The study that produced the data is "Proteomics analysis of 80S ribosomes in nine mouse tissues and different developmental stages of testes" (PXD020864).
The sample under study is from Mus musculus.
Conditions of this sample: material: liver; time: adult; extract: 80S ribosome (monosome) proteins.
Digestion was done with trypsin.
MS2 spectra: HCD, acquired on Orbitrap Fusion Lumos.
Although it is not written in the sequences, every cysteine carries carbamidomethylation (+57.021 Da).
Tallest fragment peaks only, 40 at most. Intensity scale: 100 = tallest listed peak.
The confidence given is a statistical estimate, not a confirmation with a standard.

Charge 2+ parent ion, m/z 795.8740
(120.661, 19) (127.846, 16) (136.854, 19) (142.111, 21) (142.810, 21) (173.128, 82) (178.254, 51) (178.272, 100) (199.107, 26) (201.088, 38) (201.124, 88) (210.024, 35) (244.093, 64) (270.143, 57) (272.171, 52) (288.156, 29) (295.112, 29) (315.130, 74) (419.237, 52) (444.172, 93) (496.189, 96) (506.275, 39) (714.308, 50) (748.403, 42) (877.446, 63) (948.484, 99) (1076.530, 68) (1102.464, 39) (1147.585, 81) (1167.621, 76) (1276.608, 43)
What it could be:
1. [+43.0058]-AEAEAQAEELSFPR (strong)
Modifications: carbamylation on the N-terminus | Elemental formula: C67H103N19O26 | Theoretical neutral mass: 1589.7322 Da | Error: +0.8 ppm | Cleavages seen: 10 of 13 | Neutral mass: 1589.733 Da
Assignments:
int(LS-28) 173.128
int(EA) 201.088
int(LS) 201.124
b2 244.093
y2 272.171
b3 315.130
y3 419.237
b4 444.172
y4 506.275
b7 714.308
y6 748.403
y7 877.446
y8 948.484
y9 1076.530
y10 1147.585
y11 1276.608